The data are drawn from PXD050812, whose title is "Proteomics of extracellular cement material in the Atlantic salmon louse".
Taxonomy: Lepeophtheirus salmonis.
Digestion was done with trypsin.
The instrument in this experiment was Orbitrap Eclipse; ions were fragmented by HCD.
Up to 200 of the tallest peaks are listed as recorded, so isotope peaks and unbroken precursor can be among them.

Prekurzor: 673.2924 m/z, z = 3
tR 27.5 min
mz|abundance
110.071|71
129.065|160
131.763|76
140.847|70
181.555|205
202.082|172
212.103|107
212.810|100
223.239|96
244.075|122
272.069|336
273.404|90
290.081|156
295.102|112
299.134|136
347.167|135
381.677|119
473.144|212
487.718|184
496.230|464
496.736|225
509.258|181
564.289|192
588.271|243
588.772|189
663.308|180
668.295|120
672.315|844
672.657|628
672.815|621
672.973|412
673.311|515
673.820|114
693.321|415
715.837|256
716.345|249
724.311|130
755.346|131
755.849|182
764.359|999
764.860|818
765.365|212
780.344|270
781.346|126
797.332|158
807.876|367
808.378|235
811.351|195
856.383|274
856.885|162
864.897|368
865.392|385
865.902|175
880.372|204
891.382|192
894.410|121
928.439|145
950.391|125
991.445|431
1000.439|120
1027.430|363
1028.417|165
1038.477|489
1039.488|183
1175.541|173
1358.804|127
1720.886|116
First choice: WHGTWETEPNSPSM[Oxidation]SQK
Chance of being right: 0.90
Modifications: oxidation on M14; Monoisotopic mass: 2016.8636 Da; Mass error: -4.1 ppm; Share of listed intensity explained: 21%; Backbone bonds with an ion: 6 of 16; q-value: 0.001; Order not fixed by the main ion series: W1-W5, T7-E8, P12-K17
Explained peaks:
y(6): 693.321
y(6)^2+: 347.167
y(7): 780.344
y(8): 894.410
y(9): 991.445
y(9)^2+: 496.230
b(5): 668.295
b(6): 797.332
b(8): 1027.430
y(7)-H2O^2+: 381.677
y(9)-NH3^2+: 487.718
b(7)-H2O: 880.372
internal-PNS: 299.134
imm. H: 110.071
y(9)^2+ isotope: 496.736
y(7) isotope: 781.346